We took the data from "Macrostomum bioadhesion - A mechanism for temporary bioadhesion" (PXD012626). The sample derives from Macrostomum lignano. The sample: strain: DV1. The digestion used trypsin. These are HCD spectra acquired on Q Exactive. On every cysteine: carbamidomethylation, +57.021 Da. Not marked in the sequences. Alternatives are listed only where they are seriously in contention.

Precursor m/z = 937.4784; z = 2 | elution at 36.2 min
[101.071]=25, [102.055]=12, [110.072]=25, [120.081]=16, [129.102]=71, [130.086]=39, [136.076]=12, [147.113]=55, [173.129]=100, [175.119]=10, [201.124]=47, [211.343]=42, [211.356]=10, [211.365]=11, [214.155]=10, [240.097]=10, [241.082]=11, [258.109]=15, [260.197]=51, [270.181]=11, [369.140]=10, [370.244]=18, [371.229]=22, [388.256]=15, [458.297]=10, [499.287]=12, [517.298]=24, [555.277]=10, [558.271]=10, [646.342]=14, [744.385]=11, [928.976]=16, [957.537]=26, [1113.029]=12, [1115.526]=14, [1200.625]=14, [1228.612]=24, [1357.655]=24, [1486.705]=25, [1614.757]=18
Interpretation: SIADEERVNTLEEQLK
Confidence in the match: 55%
Could also be: SIADDERINTLEEQLK (prob. 40%)
Another sequence also explains some of the peaks.
Precursor neutral mass: 1872.942 Da
Assigned peaks for the first candidate:
| m/z | ion |
|---|---|
| 101.071 | imm Q |
| 102.055 | imm E |
| 129.102 | y1-H2O |
| 130.086 | y1-NH3 |
| 147.113 | y1 |
| 173.129 | a2 |
| 201.124 | b2 |
| 240.097 | internal EQ-H2O |
| 258.109 | internal EQ |
| 260.197 | y2 |
| 370.244 | y3-H2O |
| 371.229 | y3-NH3 |
| 388.256 | y3 |
| 499.287 | y4-H2O |
| 517.298 | y4 |
| 558.271 | b10 2+ |
| 646.342 | y5 |
| 744.385 | y12 2+ |
| 928.976 | precursor-NH3 2+ |
| 1115.526 | b10 |
| 1200.625 | a11 |
| 1228.612 | b11 |
| 1357.655 | b12 |
| 1486.705 | b13 |
| 1614.757 | b14 |